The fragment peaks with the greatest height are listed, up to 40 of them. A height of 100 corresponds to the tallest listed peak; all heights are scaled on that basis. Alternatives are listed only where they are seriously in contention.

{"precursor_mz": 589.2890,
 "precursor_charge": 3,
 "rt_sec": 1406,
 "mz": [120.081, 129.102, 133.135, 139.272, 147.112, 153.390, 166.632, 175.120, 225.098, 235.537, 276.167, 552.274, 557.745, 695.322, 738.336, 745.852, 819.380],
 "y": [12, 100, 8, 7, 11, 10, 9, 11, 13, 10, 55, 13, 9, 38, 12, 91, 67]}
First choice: KFTSGTSYRGEFETR (confident)
PTMs: none | Formula: C77H116N22O26 | Intensity explained: 63% | Protein: Heat shock protein 101 (PF3D7_1116800, Q8IIJ8) | Residues: 273-287 | Observed mass: 1764.845 Da | Stretches of unproven order: S4-R9, G10-E11, F12-E13
Peaks accounted for:
120.081	imm F
175.120	y1
276.167	b2
552.274	y4
695.322	y12²⁺
738.336	y6
745.852	b13²⁺
819.380	y14²⁺

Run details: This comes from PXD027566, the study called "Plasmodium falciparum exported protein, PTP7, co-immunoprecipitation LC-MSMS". Sample: Plasmodium falciparum 3D7. The digestion used trypsin. Note that the instrument was Q Exactive HF.